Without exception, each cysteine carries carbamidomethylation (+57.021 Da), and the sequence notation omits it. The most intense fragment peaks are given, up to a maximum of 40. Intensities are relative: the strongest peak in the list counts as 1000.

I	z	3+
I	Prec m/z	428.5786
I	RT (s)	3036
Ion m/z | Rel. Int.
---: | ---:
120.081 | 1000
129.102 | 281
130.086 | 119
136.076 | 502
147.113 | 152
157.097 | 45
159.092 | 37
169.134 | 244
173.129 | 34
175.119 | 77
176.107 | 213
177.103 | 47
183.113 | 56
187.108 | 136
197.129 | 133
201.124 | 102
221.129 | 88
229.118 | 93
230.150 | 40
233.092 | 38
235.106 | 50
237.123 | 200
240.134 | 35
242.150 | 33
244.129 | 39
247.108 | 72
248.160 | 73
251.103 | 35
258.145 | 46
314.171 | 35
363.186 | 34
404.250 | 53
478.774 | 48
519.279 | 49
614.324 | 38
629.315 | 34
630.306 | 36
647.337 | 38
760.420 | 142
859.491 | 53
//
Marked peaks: 129.102 (y1-H2O), 130.086 (y1-NH3), 147.113 (y1), 201.124 (a2), 229.118 (b2), 258.145 (y2-H2O), 404.250 (y3), 478.774 (y8^2), 519.279 (y4), 630.306 (y5-NH3), 647.337 (y5), 760.420 (y6), 859.491 (y7)
Call: IDVPVLQDKEK
Assignment confidence: 0.99
Modified residues: none | Monoisotopic mass: 1282.7133 Da | Precursor error: +0.5 ppm | Explained intensity: 26% | Source protein: 3-dehydroquinate synthase (TDE_0104, Q73RI4) | Organism: Treponema denticola | Neutral mass: 1282.714 Da

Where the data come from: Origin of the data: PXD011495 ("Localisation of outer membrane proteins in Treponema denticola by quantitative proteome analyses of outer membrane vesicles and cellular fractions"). Taxon: Treponema denticola ATCC 35405. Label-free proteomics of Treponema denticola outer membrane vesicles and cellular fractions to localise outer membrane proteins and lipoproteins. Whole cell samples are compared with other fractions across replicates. Recorded for this sample: strain: ATCC 35405. Digest: trypsin. Spectra from Q Exactive, fragmentation method HCD.